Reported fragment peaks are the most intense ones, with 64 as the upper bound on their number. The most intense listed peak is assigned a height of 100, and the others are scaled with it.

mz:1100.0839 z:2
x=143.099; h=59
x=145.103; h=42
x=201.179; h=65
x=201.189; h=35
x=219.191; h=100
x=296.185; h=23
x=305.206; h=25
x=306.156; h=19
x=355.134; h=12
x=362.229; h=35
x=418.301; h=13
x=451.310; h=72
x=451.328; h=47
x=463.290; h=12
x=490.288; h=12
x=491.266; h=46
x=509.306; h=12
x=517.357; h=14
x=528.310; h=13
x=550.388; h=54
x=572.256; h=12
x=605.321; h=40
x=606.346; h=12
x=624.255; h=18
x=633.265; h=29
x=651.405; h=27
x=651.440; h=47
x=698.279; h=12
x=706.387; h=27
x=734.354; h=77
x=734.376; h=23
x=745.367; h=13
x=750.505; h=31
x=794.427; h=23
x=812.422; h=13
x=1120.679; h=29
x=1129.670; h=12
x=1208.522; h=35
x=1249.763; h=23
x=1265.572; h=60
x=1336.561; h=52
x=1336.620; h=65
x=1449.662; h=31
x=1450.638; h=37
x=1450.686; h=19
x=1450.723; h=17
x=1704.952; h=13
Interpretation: [iTRAQ8plex]-GENESEEEGAIVTVK[iTRAQ8plex]
Match confidence: confident, 99%
Modified residues: an iTRAQ 8-plex tag on the N-terminus and an iTRAQ 8-plex tag on K15
Theoretical neutral mass: 2198.1528 Da
Mass error: +0.2 ppm
Intensity explained: 34%
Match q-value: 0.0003
Order taken from the database: E2-N3, S5-E7, G9-A10
Labelled peaks: 362.229 -> b1 | 451.310 -> y1 | 463.290 -> a2 | 550.388 -> y2 | 605.321 -> b3 | 651.440 -> y3 | 734.354 -> b4 | 750.505 -> y4 | 1120.679 -> y8 | 1208.522 -> b8 | 1336.561 -> b10 | 1449.662 -> b11

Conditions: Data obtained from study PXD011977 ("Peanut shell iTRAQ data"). The sample derives from Arachis hypogaea. Conditions of this sample: run type: fraction series; material: shell; extract: high-pH reversed-phase peptide fraction; itraq channels: mixed treatment conditions. Cleaved with trypsin. Acquired on TripleTOF 5600.